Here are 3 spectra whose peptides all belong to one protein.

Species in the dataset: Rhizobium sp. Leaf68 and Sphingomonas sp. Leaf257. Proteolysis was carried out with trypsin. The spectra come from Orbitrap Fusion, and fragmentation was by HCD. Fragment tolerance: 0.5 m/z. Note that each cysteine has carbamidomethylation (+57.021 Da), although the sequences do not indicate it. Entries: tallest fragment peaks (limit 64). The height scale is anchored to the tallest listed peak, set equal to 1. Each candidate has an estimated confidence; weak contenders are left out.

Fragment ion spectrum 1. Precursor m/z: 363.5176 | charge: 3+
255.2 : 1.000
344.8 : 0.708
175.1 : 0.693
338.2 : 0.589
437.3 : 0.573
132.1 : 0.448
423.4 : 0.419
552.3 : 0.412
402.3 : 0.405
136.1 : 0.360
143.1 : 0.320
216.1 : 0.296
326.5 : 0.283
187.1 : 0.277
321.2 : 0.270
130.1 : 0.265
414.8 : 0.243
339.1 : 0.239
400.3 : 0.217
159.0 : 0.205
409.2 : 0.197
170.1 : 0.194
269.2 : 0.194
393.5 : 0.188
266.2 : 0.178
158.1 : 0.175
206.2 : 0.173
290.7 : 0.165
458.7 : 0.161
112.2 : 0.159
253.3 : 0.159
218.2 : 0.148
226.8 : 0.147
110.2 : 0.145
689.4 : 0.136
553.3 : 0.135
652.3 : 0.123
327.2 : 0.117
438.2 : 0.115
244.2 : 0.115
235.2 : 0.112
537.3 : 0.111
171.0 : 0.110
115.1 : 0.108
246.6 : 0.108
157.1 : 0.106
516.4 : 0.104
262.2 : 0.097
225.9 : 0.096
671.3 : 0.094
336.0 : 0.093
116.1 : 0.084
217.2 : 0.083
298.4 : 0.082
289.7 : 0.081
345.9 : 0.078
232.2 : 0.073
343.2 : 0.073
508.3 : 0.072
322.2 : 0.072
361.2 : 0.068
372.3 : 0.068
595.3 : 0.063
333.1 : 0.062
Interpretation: GWRHDVYR
Conf.: 99%
Marked peaks:
y(1): 175.1
y(2): 338.2
y(3): 437.3
y(4): 552.3
y(5): 689.4
y(6) 2+: 423.4
y(7) 2+: 516.4
y(7) 3+: 344.8
b(2): 244.2
b(3): 400.3
b(4): 537.3
b(4) 2+: 269.2
b(5): 652.3
y(1)-H2O: 157.1
y(1)-NH3: 158.1
y(2)-NH3: 321.2
a(2): 216.1
a(3): 372.3
Imm-H: 110.2
Imm-Y: 136.1
Imm-W: 159.0
y(3) isotope: 438.2
y(4) isotope: 553.3

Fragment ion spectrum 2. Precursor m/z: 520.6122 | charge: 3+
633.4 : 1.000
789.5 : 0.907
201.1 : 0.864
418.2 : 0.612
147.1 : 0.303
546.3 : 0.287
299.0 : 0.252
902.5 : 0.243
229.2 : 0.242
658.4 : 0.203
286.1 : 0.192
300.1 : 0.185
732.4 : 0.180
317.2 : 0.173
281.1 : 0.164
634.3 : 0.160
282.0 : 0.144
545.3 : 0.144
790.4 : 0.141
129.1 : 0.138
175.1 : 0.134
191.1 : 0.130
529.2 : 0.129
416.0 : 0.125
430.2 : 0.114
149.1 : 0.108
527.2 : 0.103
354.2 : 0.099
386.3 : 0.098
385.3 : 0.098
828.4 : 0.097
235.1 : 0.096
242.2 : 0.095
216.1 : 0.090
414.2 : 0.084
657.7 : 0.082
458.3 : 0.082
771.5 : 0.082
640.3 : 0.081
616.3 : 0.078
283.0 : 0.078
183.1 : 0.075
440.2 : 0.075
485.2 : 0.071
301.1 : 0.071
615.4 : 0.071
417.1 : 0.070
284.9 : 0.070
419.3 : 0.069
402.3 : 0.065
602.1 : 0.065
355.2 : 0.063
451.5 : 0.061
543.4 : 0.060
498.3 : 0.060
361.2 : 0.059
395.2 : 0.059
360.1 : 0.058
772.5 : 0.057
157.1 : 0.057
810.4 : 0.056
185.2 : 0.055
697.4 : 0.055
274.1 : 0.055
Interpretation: DLGMGALLGVSQGSVR
Conf.: 99%
Marked peaks:
y(1): 175.1
y(3): 361.2
y(4): 418.2
y(5): 546.3
y(6): 633.4
y(6) 2+: 317.2
y(7): 732.4
y(8): 789.5
y(8) 2+: 395.2
y(9): 902.5
b(2): 229.2
b(3): 286.1
b(6): 545.3
b(7): 658.4
b(8): 771.5
b(9): 828.4
y(1)-H2O: 157.1
y(6)-H2O: 615.4
y(6)-NH3: 616.3
b(6)-H2O: 527.2
b(7)-H2O: 640.3
b(9)-H2O: 810.4
a(2): 201.1
b(8) 2+ or y(8)-H2O 2+: 386.3
y(4) isotope: 419.3
y(6) isotope: 634.3
y(8) isotope: 790.4

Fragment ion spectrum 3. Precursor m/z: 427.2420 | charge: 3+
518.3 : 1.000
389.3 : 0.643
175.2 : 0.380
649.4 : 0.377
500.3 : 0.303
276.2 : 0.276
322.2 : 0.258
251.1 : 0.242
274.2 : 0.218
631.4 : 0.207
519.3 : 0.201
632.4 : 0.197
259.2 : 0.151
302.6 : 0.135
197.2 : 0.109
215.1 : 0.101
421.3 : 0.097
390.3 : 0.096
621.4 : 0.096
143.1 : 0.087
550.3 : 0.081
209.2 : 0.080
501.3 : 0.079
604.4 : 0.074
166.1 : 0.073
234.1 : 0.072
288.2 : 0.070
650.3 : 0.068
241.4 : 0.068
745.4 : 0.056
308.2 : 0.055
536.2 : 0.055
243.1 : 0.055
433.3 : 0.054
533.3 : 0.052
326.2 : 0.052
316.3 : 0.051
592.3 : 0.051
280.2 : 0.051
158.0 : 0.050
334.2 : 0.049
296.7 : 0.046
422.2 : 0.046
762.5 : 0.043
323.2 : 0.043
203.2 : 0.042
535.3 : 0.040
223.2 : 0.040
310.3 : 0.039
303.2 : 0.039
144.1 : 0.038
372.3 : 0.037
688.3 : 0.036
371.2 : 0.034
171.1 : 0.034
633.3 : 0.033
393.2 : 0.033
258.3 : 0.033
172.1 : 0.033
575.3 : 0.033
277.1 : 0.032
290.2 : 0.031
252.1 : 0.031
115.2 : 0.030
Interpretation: IHAVNGGLELTR
Conf.: 99%
Marked peaks:
y(1): 175.2
y(2): 276.2
y(3): 389.3
y(4): 518.3
y(5): 631.4
y(6): 688.3
y(7): 745.4
b(2): 251.1
b(3): 322.2
b(4): 421.3
b(5): 535.3
b(6): 592.3
b(6) 2+: 296.7
b(7): 649.4
b(8): 762.5
y(2)-NH3: 259.2
y(3)-NH3: 372.3
y(4)-H2O: 500.3
a(2): 223.2
y(3) isotope: 390.3
y(4) isotope: 519.3
b(7) isotope: 650.3

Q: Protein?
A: Probable cytosol aminopeptidase (pepA, A0A7Y7QU81, Sphingomonas sanguinis).

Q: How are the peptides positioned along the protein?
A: GWRHDVYR (126-133), IHAVNGGLELTR (163-174), DLGMGALLGVSQGSVR (214-229).

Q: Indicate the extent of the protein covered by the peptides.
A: Residue count: 36 covered of 488 total (7%).